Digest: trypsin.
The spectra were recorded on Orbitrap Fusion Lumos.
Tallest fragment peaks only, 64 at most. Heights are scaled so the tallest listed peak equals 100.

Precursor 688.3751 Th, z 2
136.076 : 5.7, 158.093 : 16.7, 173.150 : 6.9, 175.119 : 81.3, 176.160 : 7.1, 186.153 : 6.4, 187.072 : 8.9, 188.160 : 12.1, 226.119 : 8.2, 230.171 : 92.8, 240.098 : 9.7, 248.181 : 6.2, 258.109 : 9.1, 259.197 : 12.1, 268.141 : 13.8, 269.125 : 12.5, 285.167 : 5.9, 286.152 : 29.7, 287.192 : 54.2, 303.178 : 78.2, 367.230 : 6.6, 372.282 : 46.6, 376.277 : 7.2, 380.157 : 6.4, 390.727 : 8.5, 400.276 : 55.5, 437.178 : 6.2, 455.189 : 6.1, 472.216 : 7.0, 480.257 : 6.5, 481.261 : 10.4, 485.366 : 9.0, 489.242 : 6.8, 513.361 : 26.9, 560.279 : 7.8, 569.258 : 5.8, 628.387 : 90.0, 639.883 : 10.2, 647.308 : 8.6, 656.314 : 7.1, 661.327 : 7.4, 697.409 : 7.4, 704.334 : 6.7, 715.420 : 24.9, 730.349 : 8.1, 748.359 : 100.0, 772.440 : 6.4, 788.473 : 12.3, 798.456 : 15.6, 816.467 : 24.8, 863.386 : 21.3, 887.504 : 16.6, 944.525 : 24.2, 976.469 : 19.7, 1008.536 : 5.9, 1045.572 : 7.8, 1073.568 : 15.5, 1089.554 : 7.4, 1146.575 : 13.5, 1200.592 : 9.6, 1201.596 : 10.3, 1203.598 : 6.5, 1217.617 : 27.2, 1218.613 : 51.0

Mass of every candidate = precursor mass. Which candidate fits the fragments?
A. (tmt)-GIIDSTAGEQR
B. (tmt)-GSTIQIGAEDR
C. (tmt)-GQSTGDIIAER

The answer is A, (tmt)-GIIDSTAGEQR. The matched b and y ions number 18 for A, 3 for B and 4 for C.

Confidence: almost certain
Fragment annotation:
| m/z | ion |
|---|---|
| 158.093 | y1-NH3 |
| 175.119 | y1 |
| 187.072 | int. GE |
| 230.171 | whole tag |
| 240.098 | int. EQ-H2O |
| 258.109 | int. EQ |
| 259.197 | a1 |
| 285.167 | y2-H2O |
| 286.152 | y2-NH3 |
| 287.192 | b1 |
| 303.178 | y2 |
| 372.282 | a2 |
| 400.276 | b2 |
| 472.216 | y4-NH3 |
| 485.366 | a3 |
| 489.242 | y4 |
| 513.361 | b3 |
| 560.279 | y5 |
| 628.387 | b4 |
| 661.327 | y6 |
| 697.409 | b5-H2O |
| 715.420 | b5 |
| 730.349 | y7-H2O |
| 748.359 | y7 |
| 788.473 | a6 |
| 798.456 | b6-H2O |
| 816.467 | b6 |
| 863.386 | y8 |
| 887.504 | b7 |
| 944.525 | b8 |
| 976.469 | y9 |
| 1045.572 | a9 |
| 1073.568 | b9 |
| 1089.554 | y10 |